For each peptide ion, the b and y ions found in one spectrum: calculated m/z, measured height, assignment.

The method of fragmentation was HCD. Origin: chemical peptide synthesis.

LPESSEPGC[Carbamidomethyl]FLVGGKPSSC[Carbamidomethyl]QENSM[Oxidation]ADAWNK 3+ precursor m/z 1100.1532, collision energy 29
m_z=147.113 int=13 id=y1
m_z=211.144 int=50 id=b2
m_z=261.156 int=67 id=y2
m_z=340.187 int=47 id=b3
m_z=427.219 int=30 id=b4
m_z=447.235 int=40 id=y3
m_z=514.251 int=13 id=b5
m_z=518.272 int=90 id=y4
m_z=633.299 int=17 id=y5
m_z=643.293 int=100 id=b6
m_z=704.336 int=20 id=y6
m_z=797.368 int=3 id=b8
m_z=851.372 int=7 id=y7
m_z=870.851 int=27 id=y15^2
m_z=934.899 int=7 id=y16^2
m_z=938.404 int=13 id=y8
m_z=957.398 int=13 id=b9
m_z=963.409 int=7 id=y17^2
m_z=991.920 int=50 id=y18^2
m_z=1041.454 int=57 id=y19^2
m_z=1052.447 int=20 id=y9
m_z=1097.996 int=7 id=y20^2
m_z=1104.467 int=40 id=b10
m_z=1171.531 int=10 id=y21^2
m_z=1181.489 int=17 id=y10
m_z=1217.551 int=27 id=b11
m_z=1224.544 int=3 id=b23^2
m_z=1298.062 int=57 id=b24^2
m_z=1309.548 int=7 id=y11
m_z=1316.619 int=23 id=b12
m_z=1328.583 int=73 id=y24^2
m_z=1393.104 int=7 id=y25^2
m_z=1436.620 int=10 id=y26^2
m_z=1480.136 int=10 id=y27^2
m_z=1544.658 int=7 id=y28^2
m_z=1740.695 int=30 id=y15

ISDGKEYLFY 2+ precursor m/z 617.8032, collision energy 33
m_z=182.081 int=100 id=y1
m_z=201.123 int=30 id=b2
m_z=316.150 int=3 id=b3
m_z=329.150 int=73 id=y2
m_z=373.172 int=3 id=b4
m_z=397.190 int=3 id=b7^2
m_z=453.732 int=1 id=b8^2
m_z=501.267 int=16 id=b5
m_z=630.309 int=22 id=b6
m_z=793.373 int=76 id=b7
m_z=862.435 int=3 id=y6
m_z=906.457 int=54 id=b8
m_z=919.456 int=6 id=y7
m_z=1034.483 int=10 id=y8
m_z=1053.525 int=10 id=b9
m_z=1121.515 int=20 id=y9

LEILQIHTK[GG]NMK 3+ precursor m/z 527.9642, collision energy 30
m_z=147.113 int=11 id=y1
m_z=243.134 int=63 id=b2
m_z=278.153 int=5 id=y2
m_z=356.218 int=9 id=b3
m_z=392.196 int=5 id=y3
m_z=436.724 int=8 id=y6^2
m_z=493.266 int=10 id=y7^2
m_z=557.295 int=20 id=y8^2
m_z=613.837 int=64 id=y9^2
m_z=634.334 int=8 id=y4
m_z=652.870 int=3 id=b10^2
m_z=670.379 int=100 id=y10^2
m_z=718.390 int=3 id=b11^2
m_z=734.901 int=41 id=y11^2
m_z=735.382 int=55 id=y5
m_z=872.441 int=32 id=y6
m_z=948.551 int=1 id=b8
m_z=985.525 int=19 id=y7
m_z=1113.583 int=8 id=y8
m_z=1226.667 int=2 id=y9

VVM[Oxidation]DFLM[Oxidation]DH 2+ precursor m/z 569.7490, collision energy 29
m_z=156.077 int=10 id=y1
m_z=199.144 int=45 id=b2
m_z=271.104 int=8 id=y2
m_z=346.180 int=12 id=b3
m_z=418.139 int=14 id=y3
m_z=470.681 int=42 id=y7^2
m_z=520.215 int=40 id=y8^2
m_z=531.223 int=24 id=y4
m_z=678.292 int=27 id=y5
m_z=793.319 int=51 id=y6
m_z=940.354 int=100 id=y7
m_z=1039.422 int=9 id=y8

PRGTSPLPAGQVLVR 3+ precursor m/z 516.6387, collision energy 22
m_z=175.119 int=1 id=y1
m_z=274.187 int=1 id=y2
m_z=298.661 int=45 id=b6^2
m_z=355.203 int=15 id=b7^2
m_z=387.271 int=3 id=y3
m_z=403.730 int=9 id=b8^2
m_z=420.259 int=100 id=y8^2
m_z=439.248 int=5 id=b9^2
m_z=467.759 int=2 id=b10^2
m_z=486.340 int=3 id=y4
m_z=499.262 int=4 id=b5
m_z=531.788 int=3 id=b11^2
m_z=581.322 int=2 id=b12^2
m_z=614.398 int=3 id=y5
m_z=637.864 int=1 id=b13^2
m_z=671.420 int=11 id=y6
m_z=709.399 int=45 id=b7
m_z=742.457 int=6 id=y7
m_z=839.510 int=33 id=y8

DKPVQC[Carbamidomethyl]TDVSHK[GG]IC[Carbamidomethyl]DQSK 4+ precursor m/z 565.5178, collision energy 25
m_z=147.113 int=6 id=y1
m_z=234.145 int=2 id=y2
m_z=244.129 int=19 id=b2
m_z=284.658 int=21 id=b5^2
m_z=362.203 int=5 id=y3
m_z=364.673 int=6 id=b6^2
m_z=415.197 int=4 id=b7^2
m_z=439.219 int=4 id=y10^3
m_z=440.250 int=22 id=b4
m_z=472.711 int=4 id=b8^2
m_z=477.230 int=4 id=y4
m_z=477.561 int=4 id=y11^3
m_z=496.745 int=3 id=y7^2
m_z=511.244 int=9 id=y12^3
m_z=564.587 int=13 id=y13^3
m_z=565.761 int=95 id=b10^2
m_z=568.309 int=25 id=b5
m_z=607.274 int=9 id=y14^3
m_z=608.791 int=29 id=y9^2
m_z=634.290 int=2 id=b11^2
m_z=658.325 int=46 id=y10^2
m_z=672.647 int=93 id=y16^3
m_z=715.346 int=3 id=y17^3
m_z=715.838 int=100 id=y11^2
m_z=728.340 int=7 id=b6
m_z=750.345 int=6 id=y6
m_z=755.359 int=3 id=b12^2
m_z=766.362 int=89 id=y12^2
m_z=846.377 int=93 id=y13^2
m_z=910.407 int=7 id=y14^2
m_z=944.414 int=6 id=b8
m_z=992.483 int=4 id=y7

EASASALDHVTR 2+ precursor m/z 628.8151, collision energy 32
m_z=175.119 int=25 id=y1
m_z=201.087 int=22 id=b2
m_z=276.167 int=20 id=y2
m_z=288.119 int=16 id=b3
m_z=375.235 int=10 id=y3
m_z=406.225 int=9 id=y7^2
m_z=449.741 int=24 id=y8^2
m_z=485.259 int=18 id=y9^2
m_z=512.294 int=75 id=y4
m_z=528.775 int=47 id=y10^2
m_z=564.294 int=15 id=y11^2
m_z=627.321 int=53 id=y5
m_z=740.405 int=60 id=y6
m_z=811.442 int=53 id=y7
m_z=898.474 int=100 id=y8
m_z=969.511 int=21 id=y9
m_z=981.464 int=7 id=b10
m_z=1056.543 int=41 id=y10

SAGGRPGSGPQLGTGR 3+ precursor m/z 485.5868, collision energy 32
m_z=159.076 int=14 id=b2
m_z=175.119 int=2 id=y1
m_z=215.114 int=1 id=b5^2
m_z=333.188 int=2 id=y3
m_z=364.706 int=4 id=y7^2
m_z=390.210 int=27 id=y4
m_z=412.704 int=2 id=b10^2
m_z=429.220 int=3 id=b5
m_z=476.733 int=3 id=b11^2
m_z=503.294 int=19 id=y5
m_z=513.770 int=3 id=y11^2
m_z=583.295 int=1 id=b7
m_z=620.331 int=4 id=y13^2
m_z=631.352 int=6 id=y6
m_z=640.821 int=10 id=b15^2
m_z=648.842 int=100 id=y14^2
m_z=670.327 int=2 id=b8
m_z=684.361 int=14 id=y15^2
m_z=727.348 int=12 id=b9
m_z=952.460 int=5 id=b11
m_z=1026.533 int=4 id=y11

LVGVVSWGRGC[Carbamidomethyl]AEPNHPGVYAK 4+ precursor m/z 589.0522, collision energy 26
m_z=147.113 int=3 id=y1
m_z=213.160 int=18 id=b2
m_z=270.181 int=8 id=b3
m_z=317.682 int=1 id=y6^2
m_z=369.250 int=4 id=b4
m_z=468.318 int=1 id=b5
m_z=491.759 int=7 id=y9^2
m_z=537.303 int=1 id=y5
m_z=538.260 int=2 id=y15^3
m_z=600.286 int=2 id=y16^3
m_z=629.297 int=13 id=y17^3
m_z=634.356 int=6 id=y6
m_z=658.332 int=1 id=b19^3
m_z=662.320 int=37 id=y18^3
m_z=695.343 int=5 id=y19^3
m_z=700.325 int=2 id=y13^2
m_z=714.350 int=100 id=y20^3
m_z=736.365 int=2 id=b21^3
m_z=747.372 int=11 id=y21^3
m_z=806.886 int=2 id=y15^2
m_z=899.926 int=3 id=y16^2
m_z=943.442 int=7 id=y17^2
m_z=982.510 int=3 id=y9
m_z=992.976 int=4 id=y18^2

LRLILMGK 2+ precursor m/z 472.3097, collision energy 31
m_z=147.113 int=41 id=y1
m_z=204.134 int=94 id=y2
m_z=270.192 int=9 id=b2
m_z=305.226 int=2 id=b5^2
m_z=335.175 int=36 id=y3
m_z=383.277 int=8 id=b3
m_z=415.768 int=2 id=y7^2
m_z=448.259 int=13 id=y4
m_z=496.361 int=42 id=b4
m_z=561.343 int=4 id=y5
m_z=609.445 int=100 id=b5
m_z=674.427 int=10 id=y6
m_z=740.485 int=79 id=b6
m_z=797.507 int=53 id=b7

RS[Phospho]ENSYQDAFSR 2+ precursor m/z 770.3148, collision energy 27
m_z=175.119 int=18 id=y1
m_z=262.151 int=9 id=y2
m_z=324.107 int=23 id=b2
m_z=409.219 int=8 id=y3
m_z=453.149 int=3 id=b3
m_z=480.257 int=100 id=y4
m_z=530.690 int=3 id=b8^2
m_z=567.192 int=12 id=b4
m_z=595.283 int=10 id=y5
m_z=654.224 int=4 id=b5
m_z=723.342 int=12 id=y6
m_z=817.288 int=2 id=b6
m_z=886.405 int=10 id=y7
m_z=945.346 int=9 id=b7
m_z=973.437 int=13 id=y8
m_z=1060.373 int=45 id=b8
m_z=1087.480 int=15 id=y9
m_z=1131.410 int=8 id=b9
m_z=1216.523 int=20 id=y10
m_z=1278.479 int=7 id=b10
m_z=1365.511 int=6 id=b11
m_z=1383.521 int=4 id=y11